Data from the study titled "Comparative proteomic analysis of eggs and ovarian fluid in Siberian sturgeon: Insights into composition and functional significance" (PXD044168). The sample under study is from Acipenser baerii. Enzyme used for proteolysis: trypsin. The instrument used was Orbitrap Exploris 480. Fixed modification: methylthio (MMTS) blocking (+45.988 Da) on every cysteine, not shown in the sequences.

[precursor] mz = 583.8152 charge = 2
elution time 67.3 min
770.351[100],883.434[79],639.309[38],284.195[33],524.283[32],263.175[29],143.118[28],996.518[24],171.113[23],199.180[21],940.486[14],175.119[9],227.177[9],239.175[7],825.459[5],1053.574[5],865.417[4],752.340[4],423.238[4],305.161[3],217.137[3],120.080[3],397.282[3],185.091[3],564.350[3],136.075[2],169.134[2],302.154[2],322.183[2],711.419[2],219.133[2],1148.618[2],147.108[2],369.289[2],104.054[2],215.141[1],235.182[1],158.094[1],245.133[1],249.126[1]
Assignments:
770.351  y6
883.434  y7
639.309  y5
284.195  b3
524.283  y4
143.118  a2
996.518  y8
171.113  b2
199.180  LL-28 internal
175.119  y1
227.177  LL internal
865.417  y7-18
752.340  y6-18
423.238  y3
305.161  y2-17
217.137  LM-28 internal
120.080  F immonium
397.282  b4
104.054  M immonium
158.094  y1-17
245.133  LM internal
Rank 1: GLLLMDTTFR
Estimated confidence: confident, 99%
Formula: C52H87N13O15S
Bonds covered: 7 of 9
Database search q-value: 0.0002
Protein match: Pyruvate carboxylase (Pc, A0AAD8CRJ9)
Residues: 563-572
Measured neutral mass: 1165.616 Da